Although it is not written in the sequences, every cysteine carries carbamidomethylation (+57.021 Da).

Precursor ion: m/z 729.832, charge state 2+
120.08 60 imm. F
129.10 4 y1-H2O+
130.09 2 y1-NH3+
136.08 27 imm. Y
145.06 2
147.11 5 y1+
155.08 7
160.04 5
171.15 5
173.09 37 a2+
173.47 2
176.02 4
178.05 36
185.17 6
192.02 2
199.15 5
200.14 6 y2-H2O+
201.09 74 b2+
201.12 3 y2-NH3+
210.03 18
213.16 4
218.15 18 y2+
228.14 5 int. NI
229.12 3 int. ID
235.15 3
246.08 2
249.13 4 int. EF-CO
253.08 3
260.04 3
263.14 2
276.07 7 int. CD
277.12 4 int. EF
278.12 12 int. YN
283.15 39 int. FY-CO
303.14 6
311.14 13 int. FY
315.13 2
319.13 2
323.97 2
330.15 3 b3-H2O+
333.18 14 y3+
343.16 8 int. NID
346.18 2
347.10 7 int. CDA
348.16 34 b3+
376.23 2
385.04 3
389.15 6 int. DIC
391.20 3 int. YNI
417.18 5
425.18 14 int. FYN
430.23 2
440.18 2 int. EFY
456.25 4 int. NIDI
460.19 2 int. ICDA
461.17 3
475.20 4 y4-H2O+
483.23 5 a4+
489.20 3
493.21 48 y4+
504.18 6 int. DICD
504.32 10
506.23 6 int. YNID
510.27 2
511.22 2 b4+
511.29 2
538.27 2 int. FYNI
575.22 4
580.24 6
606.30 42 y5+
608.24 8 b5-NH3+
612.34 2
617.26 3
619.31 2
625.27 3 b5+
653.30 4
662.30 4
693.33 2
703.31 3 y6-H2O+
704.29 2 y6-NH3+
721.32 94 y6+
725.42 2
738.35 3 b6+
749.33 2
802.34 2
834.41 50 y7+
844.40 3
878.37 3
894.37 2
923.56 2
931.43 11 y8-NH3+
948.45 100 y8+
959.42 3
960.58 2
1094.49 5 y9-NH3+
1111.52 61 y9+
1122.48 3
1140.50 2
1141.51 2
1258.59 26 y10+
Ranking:
* AEFYNIDICDAK 0.99
Chemical formula: C64H95N15O22S; Monoisotopic mass: 1457.6497 Da; Share of listed intensity explained: 81%; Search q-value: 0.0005; Species: Kuenenia stuttgartiensis; Order taken from the database: A1-E2

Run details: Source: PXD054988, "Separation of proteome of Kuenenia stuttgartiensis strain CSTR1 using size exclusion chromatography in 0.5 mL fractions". The analysed material came from Candidatus Kuenenia stuttgartensis. Experimental condition: run type: fraction series; strain: CSTR1; material: cell extract; extract: size exclusion fraction F17 (0.5 mL); fraction: F17. The proteins were cleaved with trypsin. The mass spectrometer used was Orbitrap Fusion, with HCD as the fragmentation method.